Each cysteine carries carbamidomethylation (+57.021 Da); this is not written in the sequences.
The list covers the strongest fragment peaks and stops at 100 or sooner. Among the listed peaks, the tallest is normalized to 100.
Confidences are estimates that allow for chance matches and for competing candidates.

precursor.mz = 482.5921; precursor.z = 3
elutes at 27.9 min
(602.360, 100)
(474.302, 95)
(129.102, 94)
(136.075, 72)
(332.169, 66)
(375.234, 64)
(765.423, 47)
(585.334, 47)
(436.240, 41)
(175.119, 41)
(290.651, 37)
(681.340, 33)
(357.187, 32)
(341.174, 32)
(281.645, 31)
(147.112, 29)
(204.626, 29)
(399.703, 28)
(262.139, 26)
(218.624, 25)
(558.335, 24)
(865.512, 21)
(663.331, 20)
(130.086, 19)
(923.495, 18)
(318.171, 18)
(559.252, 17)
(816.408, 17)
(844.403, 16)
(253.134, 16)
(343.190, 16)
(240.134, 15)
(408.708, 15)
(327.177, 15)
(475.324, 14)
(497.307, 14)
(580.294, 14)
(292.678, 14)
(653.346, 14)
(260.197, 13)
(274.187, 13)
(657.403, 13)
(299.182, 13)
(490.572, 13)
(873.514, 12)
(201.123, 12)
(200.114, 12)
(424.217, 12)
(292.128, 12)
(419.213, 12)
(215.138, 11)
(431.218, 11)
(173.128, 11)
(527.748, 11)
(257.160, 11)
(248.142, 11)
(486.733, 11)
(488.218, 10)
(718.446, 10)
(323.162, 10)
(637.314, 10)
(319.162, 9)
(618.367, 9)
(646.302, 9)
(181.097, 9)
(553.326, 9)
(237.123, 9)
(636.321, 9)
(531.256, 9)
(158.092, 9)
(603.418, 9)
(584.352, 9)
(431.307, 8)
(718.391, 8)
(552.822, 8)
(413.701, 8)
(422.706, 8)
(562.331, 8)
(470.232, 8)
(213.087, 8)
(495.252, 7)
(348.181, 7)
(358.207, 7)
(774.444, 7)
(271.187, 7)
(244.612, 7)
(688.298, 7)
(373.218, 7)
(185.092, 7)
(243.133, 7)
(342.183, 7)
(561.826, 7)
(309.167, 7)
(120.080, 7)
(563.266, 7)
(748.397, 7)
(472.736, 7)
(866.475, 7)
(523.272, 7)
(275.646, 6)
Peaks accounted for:
175.119  y1
274.187  y2
375.234  y3
474.302  y4
602.360  y5
765.423  y6
866.475  y7
923.495  y8
200.114  b1
299.182  b2
436.240  b3
218.624  b3++
523.272  b4
262.139  b4++
580.294  b5
290.651  b5++
681.340  b6
341.174  b6++
844.403  b7
422.706  b7++
486.733  b8++
636.321  b11++
158.092  y1-NH3
257.160  y2-NH3
358.207  y3-NH3
584.352  y5-H2O
585.334  y5-NH3
292.678  y5-H2O++
748.397  y6-NH3
419.213  b3-NH3
253.134  b4-H2O++
563.266  b5-NH3
281.645  b5-H2O++
663.331  b6-H2O
332.169  b6-H2O++
413.701  b7-H2O++
271.187  a2
653.346  a6
816.408  a7
173.128  internal-VT-CO
201.123  internal-VT
292.128  internal-YQ
136.075  imm. Y
Likeliest peptide: [Carbamyl]-RVHSGTYQVTVR
Reliability: high, 99%
Formula: C61H100N22O19
Explained intensity: 58%
Cleavages seen: 11 of 11
Protein match: Myosin-binding protein C, cardiac-type (MYBPC3, Q14896)
Residues: 1037-1048
Species: Homo sapiens
Neutral mass: 1444.754 Da

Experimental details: Material from Homo sapiens was analysed. Sample details: clinical group: histologically normal; time: fetal; material: heart; extract: basic reversed-phase peptide fractionation; method: basic reversed-phase fractionation, LTQ Orbitrap Elite; fraction: 27. Digested with trypsin. Fragmentation technique: HCD.